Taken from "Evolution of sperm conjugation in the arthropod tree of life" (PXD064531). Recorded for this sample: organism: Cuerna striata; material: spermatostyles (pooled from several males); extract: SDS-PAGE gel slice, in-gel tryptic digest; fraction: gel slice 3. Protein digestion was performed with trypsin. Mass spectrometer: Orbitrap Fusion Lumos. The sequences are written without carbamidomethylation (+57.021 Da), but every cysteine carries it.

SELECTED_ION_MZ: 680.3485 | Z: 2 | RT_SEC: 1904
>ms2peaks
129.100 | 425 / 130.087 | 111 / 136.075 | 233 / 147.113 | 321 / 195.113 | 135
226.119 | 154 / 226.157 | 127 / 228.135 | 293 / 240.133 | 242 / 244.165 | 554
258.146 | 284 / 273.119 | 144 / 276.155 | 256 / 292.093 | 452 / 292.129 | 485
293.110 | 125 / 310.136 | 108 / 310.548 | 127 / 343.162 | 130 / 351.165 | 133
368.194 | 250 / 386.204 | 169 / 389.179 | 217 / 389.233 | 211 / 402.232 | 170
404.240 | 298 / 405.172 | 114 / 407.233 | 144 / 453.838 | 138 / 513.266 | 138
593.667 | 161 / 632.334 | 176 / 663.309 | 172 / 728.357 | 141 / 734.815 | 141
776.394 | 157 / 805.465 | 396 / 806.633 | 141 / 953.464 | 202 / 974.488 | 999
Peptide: KEQPTGSPQYPK
Certainty: almost certain
Alternative assignments: none close
Mods: none
Formula: C60H94N16O20
Intensity explained: 54%
Bonds covered: 7 of 11
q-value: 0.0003
Stretches of unproven order: K1-E2, P4-T5, G6-S7, P8-Q9
Interpreted peaks:
m/z 130.087: y1-NH3
m/z 136.075: imm Y
m/z 147.113: y1
m/z 226.119: internal QP
m/z 226.157: y2-H2O
m/z 240.133: b2-H2O
m/z 244.165: y2
m/z 258.146: b2
m/z 292.129: internal QY
m/z 343.162: internal PTGS
m/z 368.194: b3-H2O
m/z 386.204: b3
m/z 389.179: internal PQY
m/z 407.233: y3
m/z 632.334: y5
m/z 728.357: b7
m/z 776.394: y7
m/z 953.464: b9
m/z 974.488: y9